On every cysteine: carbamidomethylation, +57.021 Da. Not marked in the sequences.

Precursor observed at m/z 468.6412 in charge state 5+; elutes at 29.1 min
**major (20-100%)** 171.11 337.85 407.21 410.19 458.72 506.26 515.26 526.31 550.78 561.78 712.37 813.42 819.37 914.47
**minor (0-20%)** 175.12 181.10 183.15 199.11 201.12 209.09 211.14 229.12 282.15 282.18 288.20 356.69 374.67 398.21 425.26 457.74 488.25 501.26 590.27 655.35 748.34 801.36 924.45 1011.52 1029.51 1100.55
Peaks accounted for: 171.11 -> int(AV) | 175.12 -> y1 | 181.10 -> int(PT-H2O) | 183.15 -> int(PL-CO) | 199.11 -> int(PT) | 201.12 -> int(LS) | 211.14 -> int(PL) | 229.12 -> int(VE) | 282.18 -> int(APL) | 288.20 -> y2 | 337.85 -> y9(3+) | 356.69 -> y6(2+) | 374.67 -> b7(2+) | 398.21 -> y7-H2O(2+) | 407.21 -> y7(2+) | 410.19 -> b8(2+) | 425.26 -> y3 | 457.74 -> y8(2+) | 458.72 -> b9(2+) | 506.26 -> y9(2+) | 515.26 -> b10(2+) | 526.31 -> y4 | 550.78 -> b11(2+) | 561.78 -> y10-H2O(2+) | 590.27 -> b5 | 655.35 -> y5 | 712.37 -> y6 | 748.34 -> b7 | 801.36 -> b8-H2O | 813.42 -> y7 | 819.37 -> b8 | 914.47 -> y8 | 1011.52 -> y9 | 1029.51 -> b10 | 1100.55 -> b11
Sequence: SHDHLSAAPLAVEPTTGETHLR (confidence 0.99)
Modified residues: none; Chemical formula: C100H159N31O34; Precursor mass error: +1.3 ppm; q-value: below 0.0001; Protein match: Large ribosomal subunit protein bL32 (rpmF, Q0K8L7); Organism: Cupriavidus necator; Order not fixed by the main ion series: S1-L5, S6-A7, V12-E13

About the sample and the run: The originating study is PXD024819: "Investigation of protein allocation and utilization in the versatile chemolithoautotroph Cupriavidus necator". Source organism: Cupriavidus necator H16. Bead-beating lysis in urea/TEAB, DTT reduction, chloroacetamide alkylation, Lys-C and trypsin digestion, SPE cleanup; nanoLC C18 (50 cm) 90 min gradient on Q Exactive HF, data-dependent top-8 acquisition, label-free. The sample: strain: H16 (DSM 428); genome: GCA_000009285.2; material: whole cells; setting: chemostat steady state; medium: minimal medium, ammonium limitation (fructose carbon source); dilution rate: 0.25 per hour. Digested with trypsin. Acquisition: HCD on Q Exactive HF.